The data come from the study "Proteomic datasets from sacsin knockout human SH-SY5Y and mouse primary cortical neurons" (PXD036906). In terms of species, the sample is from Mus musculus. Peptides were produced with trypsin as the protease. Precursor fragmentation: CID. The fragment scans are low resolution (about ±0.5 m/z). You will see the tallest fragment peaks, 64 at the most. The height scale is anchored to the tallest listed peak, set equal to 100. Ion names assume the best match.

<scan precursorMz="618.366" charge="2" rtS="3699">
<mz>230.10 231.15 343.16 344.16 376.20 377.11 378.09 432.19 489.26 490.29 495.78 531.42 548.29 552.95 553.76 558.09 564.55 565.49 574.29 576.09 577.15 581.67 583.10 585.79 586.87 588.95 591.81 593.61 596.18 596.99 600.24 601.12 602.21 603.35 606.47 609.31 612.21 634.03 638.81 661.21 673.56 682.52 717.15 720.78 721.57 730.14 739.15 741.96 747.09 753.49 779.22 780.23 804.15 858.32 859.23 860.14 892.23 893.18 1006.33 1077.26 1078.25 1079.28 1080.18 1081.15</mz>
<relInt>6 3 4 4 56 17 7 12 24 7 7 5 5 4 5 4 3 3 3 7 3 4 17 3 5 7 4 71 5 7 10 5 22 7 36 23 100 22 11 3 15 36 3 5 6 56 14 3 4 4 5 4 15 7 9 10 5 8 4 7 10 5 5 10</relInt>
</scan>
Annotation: 376.20 is y1 | 489.26 is y2 | 609.31 is parent-H2O++ | 602.21 is y3 | 634.03 is b4 | 377.11 is y1 iso1 | 804.15 is y5 | 432.19 is b2 | 860.14 is b6 | 603.35 is y3 iso1 | 490.29 is y2 iso1 | 747.09 is b5 | 717.15 is y4
Best hit: [TMT6plex]-SDSDLLK[TMT6plex], probability 95%
Modifications: a TMT 6/10/11-plex tag on the N-terminus and a TMT 6/10/11-plex tag on K7 | Calculated monoisotopic mass: 1234.7175 Da | Backbone bonds with an ion: 5 of 6 | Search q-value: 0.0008 | Order not shown by the fragments: S1-D2